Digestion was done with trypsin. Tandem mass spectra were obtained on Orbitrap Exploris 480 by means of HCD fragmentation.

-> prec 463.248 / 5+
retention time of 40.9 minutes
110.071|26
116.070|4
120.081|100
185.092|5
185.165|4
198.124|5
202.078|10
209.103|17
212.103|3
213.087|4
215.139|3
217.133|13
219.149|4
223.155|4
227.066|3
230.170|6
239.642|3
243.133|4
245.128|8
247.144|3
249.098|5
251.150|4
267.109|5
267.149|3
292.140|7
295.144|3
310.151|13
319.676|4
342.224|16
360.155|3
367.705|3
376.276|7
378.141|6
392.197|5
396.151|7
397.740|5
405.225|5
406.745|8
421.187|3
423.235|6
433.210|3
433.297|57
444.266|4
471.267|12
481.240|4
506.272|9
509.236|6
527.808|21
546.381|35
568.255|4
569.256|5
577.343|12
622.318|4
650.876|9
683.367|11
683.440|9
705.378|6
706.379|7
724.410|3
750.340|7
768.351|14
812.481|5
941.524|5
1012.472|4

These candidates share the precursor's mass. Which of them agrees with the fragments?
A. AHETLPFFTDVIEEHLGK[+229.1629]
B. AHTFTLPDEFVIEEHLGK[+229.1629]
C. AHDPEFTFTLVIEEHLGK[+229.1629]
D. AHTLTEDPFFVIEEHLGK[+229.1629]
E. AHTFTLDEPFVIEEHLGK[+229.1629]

It's D: AHTLTEDPFFVIEEHLGK[+229.1629]. Matched b and y fragment ions: 13 for A, 15 for B, 13 for C, 19 for D and 15 for E.

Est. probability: 0.99
Peak annotations:
- imm. F, 120.081
- y2, 433.297
- y3, 546.381
- imm. H, 110.071
- y7²⁺, 527.808
- b2, 209.103
- y4²⁺, 342.224
- b7, 768.351
- b3, 310.151
- internal-PF-CO, 217.133
- y6²⁺, 471.267
- y8²⁺, 577.343
- y4, 683.440
- b5-H2O, 506.272
- y9²⁺, 650.876
- internal-PF, 245.128
- y5²⁺, 406.745
- y1, 376.276
- internal-EEH, 396.151
- b3-H2O, 292.140
- b7-H2O, 750.340
- whole tag, 230.170
- internal-EEH-H2O, 378.141
- internal-IEEH, 509.236
- b4, 423.235
- internal-EH, 267.109
- internal-EH-H2O, 249.098
- internal-DP-CO, 185.092
- internal-PFF, 392.197
- y5, 812.481
- b4-H2O, 405.225
- y6, 941.524
- y5-H2O²⁺, 397.740
- internal-HL, 251.150
- b9, 1012.472
- internal-DP, 213.087
- internal-FV-CO, 219.149
- internal-IE, 243.133
- internal-HL-CO, 223.155
- internal-FV, 247.144
- y10²⁺, 724.410
- internal-FF, 295.144
- internal-DPF, 360.155
- internal-TL, 215.139
- internal-FF-CO, 267.149
- b8²⁺, 433.210